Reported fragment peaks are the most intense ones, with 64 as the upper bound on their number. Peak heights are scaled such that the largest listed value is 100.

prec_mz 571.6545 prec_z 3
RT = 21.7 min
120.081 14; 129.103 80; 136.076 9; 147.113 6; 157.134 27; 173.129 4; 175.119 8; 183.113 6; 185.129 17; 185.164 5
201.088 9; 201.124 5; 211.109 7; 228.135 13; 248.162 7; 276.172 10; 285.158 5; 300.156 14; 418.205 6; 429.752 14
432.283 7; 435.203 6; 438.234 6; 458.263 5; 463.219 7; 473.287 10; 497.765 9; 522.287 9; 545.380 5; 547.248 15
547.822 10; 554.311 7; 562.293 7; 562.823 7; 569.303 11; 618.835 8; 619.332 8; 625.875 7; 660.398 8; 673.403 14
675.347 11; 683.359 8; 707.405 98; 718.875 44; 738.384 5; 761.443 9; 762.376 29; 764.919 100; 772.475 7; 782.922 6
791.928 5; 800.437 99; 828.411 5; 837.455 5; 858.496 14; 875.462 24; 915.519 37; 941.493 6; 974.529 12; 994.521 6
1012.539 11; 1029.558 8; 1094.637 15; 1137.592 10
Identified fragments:
  175.12 y1 +R
  473.29 y4 +VQA
  673.40 y6 +TV
  772.48 y7 +V
  1094.64 y10 +PPQ
  547.82 y10²⁺
  625.88 y11²⁺ +R
  707.41 y12²⁺ +Y
  764.92 y13²⁺ +D
  800.44 y14²⁺ +A
  185.13 b2 +IA
  300.16 b3 +D
  463.22 b4 +Y
  941.49 b8
  791.93 y14-NH3²⁺
  157.13 a2
  173.13 int VT-CO
  183.11 int VT-H2O
  201.12 int VT
  228.14 int QV
  435.20 int DYR
  136.08 immonium Y
Ranked matches:
1) IADYRPPQVTVVQAR, probability 99%
Modifications: none
Formula: C76H125N23O22
Calculated mass: 1711.9370 Da
Mass error: +2.8 ppm
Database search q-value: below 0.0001
Protein: Penicillin-binding protein 1A (DVU_0633, Q72EE5)
Protein's organism: Nitratidesulfovibrio vulgaris
Neutral mass: 1711.942 Da
Likely interfering peptide: FKAEVYVLSKEEGGR (3+), giving b2 276.17, y4 418.21, y5 547.25, y6 675.35, b6 738.38, y7 762.38, b7 837.46, y8 875.46, y9 974.53, y10 1137.59

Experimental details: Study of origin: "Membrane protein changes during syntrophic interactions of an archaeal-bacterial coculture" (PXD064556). The study covers Nitratidesulfovibrio vulgaris str. Hildenborough and Methanococcus maripaludis S2. For digestion, trypsin was used. Spectra from Orbitrap Exploris 480, fragmentation method HCD.